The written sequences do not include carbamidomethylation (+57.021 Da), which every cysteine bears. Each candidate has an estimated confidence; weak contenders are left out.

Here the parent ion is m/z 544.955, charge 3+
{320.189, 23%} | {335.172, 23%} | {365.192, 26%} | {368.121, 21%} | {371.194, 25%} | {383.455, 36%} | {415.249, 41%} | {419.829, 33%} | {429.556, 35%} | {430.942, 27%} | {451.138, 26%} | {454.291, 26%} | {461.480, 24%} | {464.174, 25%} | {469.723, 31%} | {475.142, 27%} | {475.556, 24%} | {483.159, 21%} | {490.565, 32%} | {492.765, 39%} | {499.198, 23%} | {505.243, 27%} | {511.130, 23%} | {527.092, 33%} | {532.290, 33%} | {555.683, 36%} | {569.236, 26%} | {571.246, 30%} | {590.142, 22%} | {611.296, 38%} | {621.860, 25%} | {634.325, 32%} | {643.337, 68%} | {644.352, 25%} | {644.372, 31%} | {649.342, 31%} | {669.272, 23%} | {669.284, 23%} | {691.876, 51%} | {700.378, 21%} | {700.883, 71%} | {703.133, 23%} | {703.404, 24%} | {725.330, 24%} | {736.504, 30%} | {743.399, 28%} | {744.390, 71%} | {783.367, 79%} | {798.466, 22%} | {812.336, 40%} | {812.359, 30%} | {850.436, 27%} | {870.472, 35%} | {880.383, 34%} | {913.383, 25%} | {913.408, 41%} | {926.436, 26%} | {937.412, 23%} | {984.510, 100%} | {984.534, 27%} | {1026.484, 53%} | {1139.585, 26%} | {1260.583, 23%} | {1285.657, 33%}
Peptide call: FSITSIDHDLMLIK [very likely]
PTMs: none
Chemical formula: C74H121N17O22S
Theoretical neutral mass: 1631.8593 Da
Share of listed intensity explained: 18%
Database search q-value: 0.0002
Precursor neutral mass: 1631.843 Da
Fragment annotation: 320.189 is a3; 492.765 is y8(2+); 634.325 is y11-H2O(2+); 643.337 is y11(2+); 649.342 is b6; 743.399 is y13(2+); 984.510 is y8; 1260.583 is b11; 1285.657 is y11

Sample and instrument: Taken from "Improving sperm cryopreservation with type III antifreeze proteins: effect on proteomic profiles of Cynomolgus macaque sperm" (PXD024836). Proteolytic enzyme: trypsin. MS/MS acquired on timsTOF Pro.